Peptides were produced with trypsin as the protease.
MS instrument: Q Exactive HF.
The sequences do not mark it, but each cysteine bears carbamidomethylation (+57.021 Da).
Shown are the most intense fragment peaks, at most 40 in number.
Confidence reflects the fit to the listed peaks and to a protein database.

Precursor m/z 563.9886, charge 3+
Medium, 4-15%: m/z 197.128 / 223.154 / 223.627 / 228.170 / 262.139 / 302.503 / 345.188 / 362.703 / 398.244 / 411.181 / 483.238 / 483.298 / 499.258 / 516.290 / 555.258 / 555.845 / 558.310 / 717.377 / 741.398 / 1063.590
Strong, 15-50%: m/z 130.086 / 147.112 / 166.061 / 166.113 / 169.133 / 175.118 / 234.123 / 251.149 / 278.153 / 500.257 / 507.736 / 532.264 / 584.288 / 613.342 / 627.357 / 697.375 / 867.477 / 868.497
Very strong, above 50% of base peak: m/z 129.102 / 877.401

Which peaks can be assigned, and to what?
175.118 y1 +R
483.238 y4 +GNH
584.288 y5 +T
697.375 y6 +L
867.477 y8 +GI
1063.590 y10 +PV
345.188 b3 +SRT
499.258 b5 +PG
627.357 b6 +K
362.703 b7++ +P
558.310 p-NH3+++

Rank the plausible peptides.
SRTPGKPVGILTGNHR, probability 0.99

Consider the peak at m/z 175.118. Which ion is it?
m/z 175.118: y1, the last residue (R), charge 1+.

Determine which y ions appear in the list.
y1, y4, y5, y6, y8 and y10.